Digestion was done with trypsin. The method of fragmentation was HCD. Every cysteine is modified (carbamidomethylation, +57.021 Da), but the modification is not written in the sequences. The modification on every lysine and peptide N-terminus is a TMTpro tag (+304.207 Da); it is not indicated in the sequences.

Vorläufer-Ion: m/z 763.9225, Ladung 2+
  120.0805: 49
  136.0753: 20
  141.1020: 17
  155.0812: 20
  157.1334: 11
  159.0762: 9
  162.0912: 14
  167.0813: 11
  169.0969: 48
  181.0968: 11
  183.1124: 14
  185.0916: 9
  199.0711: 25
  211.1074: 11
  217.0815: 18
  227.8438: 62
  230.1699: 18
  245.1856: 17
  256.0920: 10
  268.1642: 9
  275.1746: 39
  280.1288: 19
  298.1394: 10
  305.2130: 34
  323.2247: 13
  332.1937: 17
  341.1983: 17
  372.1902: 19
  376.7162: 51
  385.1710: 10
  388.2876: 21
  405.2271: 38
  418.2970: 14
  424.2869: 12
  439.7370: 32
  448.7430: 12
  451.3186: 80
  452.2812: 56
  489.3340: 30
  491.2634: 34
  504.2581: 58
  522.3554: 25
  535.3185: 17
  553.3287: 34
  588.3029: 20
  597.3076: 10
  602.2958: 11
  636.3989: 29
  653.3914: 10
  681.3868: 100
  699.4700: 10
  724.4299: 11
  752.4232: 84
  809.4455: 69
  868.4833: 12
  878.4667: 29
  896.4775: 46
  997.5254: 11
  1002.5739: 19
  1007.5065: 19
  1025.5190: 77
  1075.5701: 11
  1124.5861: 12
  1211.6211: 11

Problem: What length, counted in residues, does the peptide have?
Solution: 12 residues long.

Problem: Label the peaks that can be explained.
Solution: {"245.19": "y2", "452.28": "b1", "553.33": "b2", "681.39": "b3", "752.42": "b4", "809.45": "b5", "896.48": "b6", "1025.52": "b7", "1124.59": "b8", "1211.62": "b9", "535.32": "b2-H2O", "878.47": "b6-H2O", "1007.51": "b7-H2O", "424.29": "a1", "653.39": "a3", "724.43": "a4", "868.48": "a6", "997.53": "a7", "120.08": "Imm-F", "305.21": "intact tag"}

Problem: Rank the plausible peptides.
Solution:
1. FTQAGSEVSALL, 0.99

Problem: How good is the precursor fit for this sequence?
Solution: Calculated m/z: 763.9229; error: -0.5 ppm.

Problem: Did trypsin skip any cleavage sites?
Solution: No.